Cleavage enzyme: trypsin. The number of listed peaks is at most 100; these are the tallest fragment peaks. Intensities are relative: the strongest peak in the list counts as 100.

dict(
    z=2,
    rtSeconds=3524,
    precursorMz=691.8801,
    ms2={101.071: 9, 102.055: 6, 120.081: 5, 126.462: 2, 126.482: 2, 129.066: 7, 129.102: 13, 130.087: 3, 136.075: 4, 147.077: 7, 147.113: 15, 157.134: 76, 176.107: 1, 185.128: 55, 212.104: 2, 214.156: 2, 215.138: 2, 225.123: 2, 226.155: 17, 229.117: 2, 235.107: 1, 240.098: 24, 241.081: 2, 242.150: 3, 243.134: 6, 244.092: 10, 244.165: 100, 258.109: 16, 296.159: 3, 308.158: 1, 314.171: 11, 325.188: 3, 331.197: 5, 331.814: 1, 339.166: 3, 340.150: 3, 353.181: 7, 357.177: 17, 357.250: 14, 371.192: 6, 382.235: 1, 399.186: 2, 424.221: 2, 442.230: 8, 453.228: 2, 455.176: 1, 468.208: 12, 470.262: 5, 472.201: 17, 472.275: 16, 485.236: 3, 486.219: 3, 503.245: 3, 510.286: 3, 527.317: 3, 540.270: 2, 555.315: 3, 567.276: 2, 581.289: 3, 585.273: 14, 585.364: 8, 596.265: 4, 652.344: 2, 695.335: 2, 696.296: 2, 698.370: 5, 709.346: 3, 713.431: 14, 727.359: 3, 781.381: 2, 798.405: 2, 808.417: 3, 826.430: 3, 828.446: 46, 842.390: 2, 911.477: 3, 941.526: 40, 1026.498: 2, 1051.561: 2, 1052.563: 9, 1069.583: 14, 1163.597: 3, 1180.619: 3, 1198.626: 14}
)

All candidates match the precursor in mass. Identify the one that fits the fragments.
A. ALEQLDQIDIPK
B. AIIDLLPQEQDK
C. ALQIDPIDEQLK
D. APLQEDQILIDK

Answer: A

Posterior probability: 99%
Peak annotations:
y1: 147.113
y2: 244.165
y3: 357.250
y4: 472.275
y5: 585.364
y6: 713.431
y7: 828.446
y8: 941.526
y9: 1069.583
y10: 1198.626
b2: 185.128
b3: 314.171
b4: 442.230
b5: 555.315
b7: 798.405
b8: 911.477
b9: 1026.498
y1-18: 129.102
y1-17: 130.087
y2-18: 226.155
y9-18: 1051.561
y9-17: 1052.563
y10-18: 1180.619
b3-18: 296.159
b4-18: 424.221
b7-17: 781.381
a2: 157.134
a5: 527.317
internal QL-28: 214.156
internal LE-28: 215.138
internal LE-18: 225.123
internal LD: 229.117
internal EQ-18: 240.098
internal QL: 242.150
internal LE: 243.134
internal DQ: 244.092
internal EQ: 258.109
internal LEQ-18: 353.181
internal QLD: 357.177
internal LEQ: 371.192
internal LDQI: 470.262
internal DQID: 472.201
internal QLDQ: 485.236
internal EQLD: 486.219
immonium Q: 101.071
immonium E: 102.055